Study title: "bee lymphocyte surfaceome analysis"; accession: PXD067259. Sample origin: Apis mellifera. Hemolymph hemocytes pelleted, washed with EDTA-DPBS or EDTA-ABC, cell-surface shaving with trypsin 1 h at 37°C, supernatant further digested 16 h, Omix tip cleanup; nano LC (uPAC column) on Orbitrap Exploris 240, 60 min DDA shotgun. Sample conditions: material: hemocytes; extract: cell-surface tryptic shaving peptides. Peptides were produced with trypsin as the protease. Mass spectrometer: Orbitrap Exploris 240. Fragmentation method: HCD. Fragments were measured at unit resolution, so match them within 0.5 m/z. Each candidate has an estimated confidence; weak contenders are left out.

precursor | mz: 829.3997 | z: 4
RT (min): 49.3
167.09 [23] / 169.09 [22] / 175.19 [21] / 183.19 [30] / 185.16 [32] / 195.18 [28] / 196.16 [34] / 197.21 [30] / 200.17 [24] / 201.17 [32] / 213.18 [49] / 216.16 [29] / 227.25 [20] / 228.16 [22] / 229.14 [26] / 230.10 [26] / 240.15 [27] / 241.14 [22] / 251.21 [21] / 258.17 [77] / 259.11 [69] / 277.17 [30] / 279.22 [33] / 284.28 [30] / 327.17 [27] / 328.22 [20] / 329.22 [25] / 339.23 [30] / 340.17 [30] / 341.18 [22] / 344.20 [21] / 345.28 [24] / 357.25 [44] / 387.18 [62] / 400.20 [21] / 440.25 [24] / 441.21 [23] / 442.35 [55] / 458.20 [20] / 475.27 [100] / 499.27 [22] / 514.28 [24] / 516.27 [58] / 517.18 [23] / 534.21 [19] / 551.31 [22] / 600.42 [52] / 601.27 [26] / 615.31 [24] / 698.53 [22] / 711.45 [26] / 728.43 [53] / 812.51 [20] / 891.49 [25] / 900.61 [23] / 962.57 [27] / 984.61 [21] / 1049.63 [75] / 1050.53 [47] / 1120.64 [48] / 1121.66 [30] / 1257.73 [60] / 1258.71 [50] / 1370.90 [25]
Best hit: EM(ox)QEVETNLQEVVFDHLHASAYQGTPLGR
ID confidence: secure, 99%
Alternative assignments: none in contention
Modifications: oxidation on M2 | Monoisotopic mass: 3313.5674 Da | Precursor mass error: +0.7 ppm | Cleavages seen: 14 of 28 | Measured neutral mass: 3313.570 Da
Labelled peaks: 175.19: y1, 277.17: b2, 345.28: y3, 387.18: b3-H2O, 442.35: y4, 516.27: b4-H2O, 534.21: b4, 600.42: y6, 601.27: y6 isotope, 615.31: b5-H2O, 711.45: y7-NH3, 728.43: y7, 891.49: y8, 962.57: y9, 984.61: y18++, 1049.63: y10, 1050.53: y10 isotope, 1120.64: y11, 1121.66: y11 isotope, 1257.73: y12, 1258.71: y12 isotope, 1370.90: y13